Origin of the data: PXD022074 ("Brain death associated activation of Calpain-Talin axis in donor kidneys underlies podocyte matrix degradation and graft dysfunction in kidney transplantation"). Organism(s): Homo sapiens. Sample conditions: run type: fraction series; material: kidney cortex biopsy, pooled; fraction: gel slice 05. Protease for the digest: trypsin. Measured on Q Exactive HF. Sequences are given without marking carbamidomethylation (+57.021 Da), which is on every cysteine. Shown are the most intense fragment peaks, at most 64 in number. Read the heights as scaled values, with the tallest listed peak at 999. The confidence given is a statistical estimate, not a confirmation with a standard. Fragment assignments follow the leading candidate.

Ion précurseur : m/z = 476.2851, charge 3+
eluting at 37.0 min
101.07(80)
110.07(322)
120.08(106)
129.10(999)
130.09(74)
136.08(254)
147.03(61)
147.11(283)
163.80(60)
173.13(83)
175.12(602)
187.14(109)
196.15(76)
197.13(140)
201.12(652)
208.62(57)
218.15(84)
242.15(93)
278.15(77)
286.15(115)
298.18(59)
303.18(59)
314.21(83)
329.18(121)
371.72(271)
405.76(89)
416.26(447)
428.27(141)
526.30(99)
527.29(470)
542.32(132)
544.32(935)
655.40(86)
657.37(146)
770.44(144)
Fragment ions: 175.12 (y1+ +R); 303.18 (y2+ +Q); 416.26 (y3+ +L); 544.32 (y4+ +Q); 542.32 (b5+); 329.18 (b6++ +D); 770.44 (b7+ +I); 286.15 (y2-NH3+); 527.29 (y4-NH3+); 201.12 (a2+); 242.15 (int(IQ)); 101.07 (immonium Q)
Likeliest peptide: DLKKGDIIQLQR
Match probability: 0.99
Competing matches: -
Chemical formula: C62H111N19O19
Monoisotopic mass: 1425.8304 Da
Precursor error: +2.2 ppm
Source protein: Bifunctional glutamate/proline--tRNA ligase (EPRS1, P07814)
Protein positions: 663-674